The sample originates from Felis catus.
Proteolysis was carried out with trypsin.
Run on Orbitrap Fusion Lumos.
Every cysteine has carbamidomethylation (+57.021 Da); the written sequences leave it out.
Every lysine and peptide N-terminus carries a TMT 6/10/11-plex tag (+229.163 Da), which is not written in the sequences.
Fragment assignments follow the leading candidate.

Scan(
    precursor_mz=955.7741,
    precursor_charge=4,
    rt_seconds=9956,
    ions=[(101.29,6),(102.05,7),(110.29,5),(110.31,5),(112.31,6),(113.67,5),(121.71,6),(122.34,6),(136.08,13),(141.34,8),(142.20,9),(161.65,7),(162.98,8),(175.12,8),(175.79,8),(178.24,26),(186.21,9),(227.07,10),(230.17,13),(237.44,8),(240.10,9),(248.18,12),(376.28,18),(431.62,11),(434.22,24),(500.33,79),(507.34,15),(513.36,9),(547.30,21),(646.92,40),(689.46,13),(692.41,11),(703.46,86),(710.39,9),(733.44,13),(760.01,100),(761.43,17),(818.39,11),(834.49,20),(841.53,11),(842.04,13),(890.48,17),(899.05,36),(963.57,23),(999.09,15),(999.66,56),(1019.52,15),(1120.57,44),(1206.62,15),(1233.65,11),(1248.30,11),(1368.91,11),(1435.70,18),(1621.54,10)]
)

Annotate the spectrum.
{"102.05": "immonium E", "136.08": "immonium Y", "175.12": "y1", "230.17": "cleaved tag", "434.22": "y4", "500.33": "b5++", "547.30": "y5", "646.92": "b8++", "703.46": "b9++", "760.01": "b10++", "761.43": "y7", "841.53": "b11++", "842.04": "b11++ 13C", "890.48": "y8", "899.05": "b12++", "963.57": "b13++", "999.09": "b14++", "999.66": "b5", "1019.52": "y9", "1120.57": "y10", "1233.65": "y11", "1435.70": "y13"}

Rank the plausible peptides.
AILKDPPVILYDEATSSLDSITEETILGAMR
ID confidence: 0.99
Close rivals: none

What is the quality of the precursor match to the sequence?
With a calculated m/z of 955.7731, the error comes to +1.0 ppm.

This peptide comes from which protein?
Iron-sulfur clusters transporter ABCB7, mitochondrial (ABCB7, A0ABI7VSJ8), residues 596 to 626.

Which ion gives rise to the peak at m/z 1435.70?
That's y13 at m/z 1435.70, in other words the last 13 residues (DSITEETILGAMR), charge 1+.